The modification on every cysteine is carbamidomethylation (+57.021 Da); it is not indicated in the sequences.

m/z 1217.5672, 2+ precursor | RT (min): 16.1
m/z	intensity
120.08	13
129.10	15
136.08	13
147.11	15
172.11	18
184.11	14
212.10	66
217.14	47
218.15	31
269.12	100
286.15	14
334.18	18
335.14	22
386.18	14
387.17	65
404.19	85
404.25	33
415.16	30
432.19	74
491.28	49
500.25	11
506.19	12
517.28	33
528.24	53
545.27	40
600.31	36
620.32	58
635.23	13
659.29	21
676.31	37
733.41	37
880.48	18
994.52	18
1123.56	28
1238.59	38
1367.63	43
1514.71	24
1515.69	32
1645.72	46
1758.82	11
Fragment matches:
m/z 147.11: y1 +K
m/z 218.15: y2 +A
m/z 404.25: y4 +SV
m/z 491.28: y5 +S
m/z 620.32: y6 +E
m/z 733.41: y7 +I
m/z 880.48: y8 +F
m/z 994.52: y9 +N
m/z 1123.56: y10 +E
m/z 1238.59: y11 +D
m/z 1367.63: y12 +E
m/z 1514.71: y13 +F
m/z 1645.72: y14 +M
m/z 1758.82: y15 +L
m/z 676.31: b6
m/z 129.10: y1-H2O
m/z 659.29: b6-NH3
m/z 217.14: a2
m/z 184.11: internal PN-CO
m/z 212.10: internal PN
m/z 269.12: internal PNG
m/z 334.18: internal GYL
m/z 335.14: internal NGY
m/z 432.19: internal PNGY
m/z 506.19: internal DENF
m/z 545.27: internal PNGYL
m/z 120.08: immonium F
m/z 136.08: immonium Y
Assignment: MIPNGYLMFEDENFIESSVAK
Conf.: 99%
Modified residues: none
Formula: C109H164N24O35S2
Precursor mass error: -1.4 ppm
Matched intensity: 70%
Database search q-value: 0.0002
Stretches of unproven order: M1-Y6, S18-V19

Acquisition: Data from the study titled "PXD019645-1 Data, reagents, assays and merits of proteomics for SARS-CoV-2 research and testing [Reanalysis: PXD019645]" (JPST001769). Cell line proteomes, likely fractionated for deep coverage and in part stable isotope labelled; LC-MS/MS on Orbitrap Fusion Lumos; reprocessed with MaxQuant. Protease used: trypsin. Spectra from Orbitrap Fusion Lumos.